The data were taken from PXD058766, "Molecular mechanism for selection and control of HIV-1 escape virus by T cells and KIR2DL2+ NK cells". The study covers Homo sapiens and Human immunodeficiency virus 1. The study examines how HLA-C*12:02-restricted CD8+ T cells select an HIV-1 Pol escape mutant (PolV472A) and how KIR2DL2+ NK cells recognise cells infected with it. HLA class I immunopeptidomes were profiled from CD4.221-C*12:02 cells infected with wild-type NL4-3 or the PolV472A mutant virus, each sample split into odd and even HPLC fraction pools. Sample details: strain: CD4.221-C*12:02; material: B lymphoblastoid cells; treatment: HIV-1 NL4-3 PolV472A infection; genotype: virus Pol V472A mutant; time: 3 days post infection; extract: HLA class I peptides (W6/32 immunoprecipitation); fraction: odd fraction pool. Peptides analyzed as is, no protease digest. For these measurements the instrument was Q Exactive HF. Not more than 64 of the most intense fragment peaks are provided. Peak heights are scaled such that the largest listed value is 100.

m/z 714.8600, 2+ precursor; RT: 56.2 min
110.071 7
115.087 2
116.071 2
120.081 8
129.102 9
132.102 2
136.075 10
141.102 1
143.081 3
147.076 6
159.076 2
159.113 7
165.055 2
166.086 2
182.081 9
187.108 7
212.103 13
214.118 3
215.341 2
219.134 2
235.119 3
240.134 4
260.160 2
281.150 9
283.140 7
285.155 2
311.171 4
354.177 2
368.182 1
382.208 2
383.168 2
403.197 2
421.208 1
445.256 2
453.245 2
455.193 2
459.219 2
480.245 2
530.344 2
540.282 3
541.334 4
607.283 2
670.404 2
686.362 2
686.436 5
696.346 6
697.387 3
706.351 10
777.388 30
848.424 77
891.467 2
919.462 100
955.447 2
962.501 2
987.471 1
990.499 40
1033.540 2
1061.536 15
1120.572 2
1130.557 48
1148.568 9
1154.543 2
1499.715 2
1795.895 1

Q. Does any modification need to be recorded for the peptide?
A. Modifications to report: none.

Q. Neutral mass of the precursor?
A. From (m/z − 1.00728) × 2 we get 1427.705 Da.

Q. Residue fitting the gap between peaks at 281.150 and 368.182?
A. Taking the difference yields 87.032, in agreement with serine (S), residue mass 87.032.

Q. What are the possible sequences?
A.
1. RSYEAVAAAAASVY (confident)

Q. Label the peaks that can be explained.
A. 115.087 (int. AA-CO), 136.075 (immonium Y), 143.081 (int. AA), 159.076 (int. AS), 159.113 (int. SV-CO), 182.081 (y1), 187.108 (int. SV), 214.118 (int. AAA), 281.150 (y2), 285.155 (int. AAAA), 368.182 (y3), 421.208 (y4-H2O), 607.283 (b5), 706.351 (b6), 777.388 (b7), 848.424 (b8), 891.467 (a9), 919.462 (b9), 962.501 (a10), 990.499 (b10), 1033.540 (a11), 1061.536 (b11), 1120.572 (a12), 1130.557 (b12-H2O), 1148.568 (b12)

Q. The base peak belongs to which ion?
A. m/z 919.462 corresponds to b9, i.e. the first 9 residues (RSYEAVAAA), charge 1+.

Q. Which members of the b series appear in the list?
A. b5, b6, b7, b8, b9, b10, b11 and b12.

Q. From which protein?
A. RNA-binding protein 4 (RBM4, Q9BWF3, Homo sapiens), residues 229 to 242.